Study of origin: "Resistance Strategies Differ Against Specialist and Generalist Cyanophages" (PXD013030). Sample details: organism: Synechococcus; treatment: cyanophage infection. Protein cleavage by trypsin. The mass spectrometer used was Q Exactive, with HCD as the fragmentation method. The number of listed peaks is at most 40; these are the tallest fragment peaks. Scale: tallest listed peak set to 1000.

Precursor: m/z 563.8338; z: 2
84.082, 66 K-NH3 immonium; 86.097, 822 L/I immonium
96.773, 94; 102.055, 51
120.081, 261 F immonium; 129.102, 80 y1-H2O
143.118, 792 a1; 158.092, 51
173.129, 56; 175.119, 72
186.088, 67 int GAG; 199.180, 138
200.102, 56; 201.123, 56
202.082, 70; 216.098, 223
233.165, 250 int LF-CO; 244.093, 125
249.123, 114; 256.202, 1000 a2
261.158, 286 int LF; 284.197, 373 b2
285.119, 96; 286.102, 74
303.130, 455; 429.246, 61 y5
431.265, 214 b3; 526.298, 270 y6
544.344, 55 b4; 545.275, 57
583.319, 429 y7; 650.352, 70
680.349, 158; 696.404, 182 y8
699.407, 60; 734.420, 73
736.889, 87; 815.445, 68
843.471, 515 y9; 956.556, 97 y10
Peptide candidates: {"[Carbamidomethyl]-LLFLGPPGAGK": 0.80, "[Carbamidomethyl]-LLFIGPPGAGK": 0.05, "[Carbamidomethyl]-LIFLGPPGAGK": 0.05}
The I/L forms fit the peaks equally well.